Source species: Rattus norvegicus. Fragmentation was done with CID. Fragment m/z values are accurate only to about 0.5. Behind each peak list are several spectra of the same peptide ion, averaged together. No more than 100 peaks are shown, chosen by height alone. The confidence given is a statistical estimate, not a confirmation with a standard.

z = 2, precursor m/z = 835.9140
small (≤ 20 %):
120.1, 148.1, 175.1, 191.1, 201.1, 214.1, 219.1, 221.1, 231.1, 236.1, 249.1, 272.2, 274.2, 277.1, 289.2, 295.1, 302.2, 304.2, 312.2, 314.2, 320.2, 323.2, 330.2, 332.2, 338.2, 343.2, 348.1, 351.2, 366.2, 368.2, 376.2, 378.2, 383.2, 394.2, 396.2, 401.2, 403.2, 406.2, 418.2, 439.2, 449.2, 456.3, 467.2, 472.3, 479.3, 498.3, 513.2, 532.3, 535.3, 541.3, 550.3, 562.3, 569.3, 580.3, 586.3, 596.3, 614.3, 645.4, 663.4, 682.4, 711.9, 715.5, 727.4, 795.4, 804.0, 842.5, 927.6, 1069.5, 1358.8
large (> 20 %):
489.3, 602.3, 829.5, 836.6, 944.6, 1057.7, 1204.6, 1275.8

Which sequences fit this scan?
TFM[Oxidation]AFLDNLLAENR
Estimated confidence: 99%

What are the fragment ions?
175.1 = y1+ | 221.1 = a2+ | 231.1 = b2-H2O+ | 249.1 = b2+ | 272.2 = y2-NH3+ | 289.2 = y2+ | 368.2 = a3+ | 378.2 = b3-H2O+ | 396.2 = b3+ | 401.2 = y3-NH3+ | 418.2 = y3+ | 439.2 = a4+ | 449.2 = b4-H2O+ | 467.2 = b4+ | 472.3 = y4-NH3+ | 489.3 = y4+ | 586.3 = a5+ | 596.3 = b5-H2O+ | 602.3 = y5+ | 614.3 = b5+ | 711.9 = y12++ | 715.5 = y6+ | 727.4 = b6+ | 829.5 = y7+ | 842.5 = b7+ | 927.6 = y8-NH3+ | 944.6 = y8+ | 1057.7 = y9+ | 1069.5 = b9+ | 1204.6 = y10+ | 1275.8 = y11+